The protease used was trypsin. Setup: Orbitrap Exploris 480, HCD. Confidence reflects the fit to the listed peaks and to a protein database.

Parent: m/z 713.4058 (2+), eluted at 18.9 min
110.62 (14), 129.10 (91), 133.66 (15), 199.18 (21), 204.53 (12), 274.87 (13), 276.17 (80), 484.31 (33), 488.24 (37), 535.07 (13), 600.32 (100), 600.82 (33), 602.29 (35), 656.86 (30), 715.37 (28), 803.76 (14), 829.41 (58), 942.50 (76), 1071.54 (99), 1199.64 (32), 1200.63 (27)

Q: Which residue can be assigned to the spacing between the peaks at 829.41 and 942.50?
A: The gap equals 113.09 and corresponds to leucine or isoleucine (L/I), which has a residue mass of 113.08.

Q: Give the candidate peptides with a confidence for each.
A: ILKELNINPDTR
Match confidence: confident

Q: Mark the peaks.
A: [(199.18, "a2"), (276.17, "y2"), (484.31, "b4"), (488.24, "y4"), (600.32, "y10++"), (602.29, "y5"), (656.86, "y11++"), (715.37, "y6"), (829.41, "y7"), (942.50, "y8"), (1071.54, "y9"), (1199.64, "y10")]

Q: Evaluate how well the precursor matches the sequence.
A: We calculate m/z 713.4066, so the error is -1.2 ppm.

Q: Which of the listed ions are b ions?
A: b4.